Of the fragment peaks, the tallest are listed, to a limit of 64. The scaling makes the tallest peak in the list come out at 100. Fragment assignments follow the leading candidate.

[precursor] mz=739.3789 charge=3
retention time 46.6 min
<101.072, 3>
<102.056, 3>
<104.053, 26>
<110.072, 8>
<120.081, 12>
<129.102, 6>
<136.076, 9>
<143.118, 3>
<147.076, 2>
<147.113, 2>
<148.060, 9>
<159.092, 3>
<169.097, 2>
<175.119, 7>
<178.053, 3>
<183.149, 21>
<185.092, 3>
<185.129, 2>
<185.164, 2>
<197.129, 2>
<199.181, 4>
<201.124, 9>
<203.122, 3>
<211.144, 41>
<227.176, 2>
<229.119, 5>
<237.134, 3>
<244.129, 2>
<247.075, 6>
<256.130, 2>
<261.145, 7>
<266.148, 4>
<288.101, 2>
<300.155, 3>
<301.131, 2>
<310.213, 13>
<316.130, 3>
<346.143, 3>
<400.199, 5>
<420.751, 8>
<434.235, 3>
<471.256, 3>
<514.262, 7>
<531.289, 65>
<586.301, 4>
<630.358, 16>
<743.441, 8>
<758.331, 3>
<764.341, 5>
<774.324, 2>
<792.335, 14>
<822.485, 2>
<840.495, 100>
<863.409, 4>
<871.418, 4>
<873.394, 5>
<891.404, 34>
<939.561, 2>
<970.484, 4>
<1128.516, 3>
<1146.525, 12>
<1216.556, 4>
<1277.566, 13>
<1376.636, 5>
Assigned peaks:
immonium M: 104.053
immonium H: 110.072
immonium Y: 136.076
a2: 147.076
int(PA): 169.097
y1: 175.119
int(PL-28): 183.149
int(PS): 185.092
int(VP): 197.129
int(PL): 211.144
int(HV): 237.134
int(PSA): 256.130
y5^2: 266.148
b3-18: 288.101
int(YH): 301.131
int(VPL): 310.213
int(VYH): 400.199
y8^2: 420.751
y4: 434.235
y5-17: 514.262
y5: 531.289
y6: 630.358
y7: 743.441
a7: 764.341
b7-18: 774.324
b7: 792.335
y8-18: 822.485
y8: 840.495
a8: 863.409
b8-18: 873.394
b8: 891.404
y9: 939.561
b11-18: 1128.516
b11: 1146.525
b12: 1277.566
b13: 1376.636
ID: SSMSVYHVPSAMVPLVPATSR, probability 0.99
Modified residues: none
Chemical formula: C97H158N26O29S2
Calculated mass: 2215.1129 Da
Error: +0.9 ppm
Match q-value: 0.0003
Organism: Macrostomum lignano
Residues the ladder does not order: S1-H7, P9-A11, A18-S20
Looks chimeric with: DKVEGNDLVMDLE (2+, m/z 738.85): y1 148.060, b2 244.129, y2 261.145, b7 758.331, b8 871.418, b9 970.484, b11 1216.556

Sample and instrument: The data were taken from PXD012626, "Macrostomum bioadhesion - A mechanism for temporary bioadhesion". The analysed material came from Macrostomum lignano. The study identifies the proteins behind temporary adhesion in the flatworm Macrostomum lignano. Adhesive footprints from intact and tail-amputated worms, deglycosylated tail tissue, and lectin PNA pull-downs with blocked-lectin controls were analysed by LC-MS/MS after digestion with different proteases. Sample details: strain: DV1; material: tail tissue; extract: deglycosylated. Digestion protease: trypsin. Peptides were fragmented with HCD and the spectra were recorded on Q Exactive.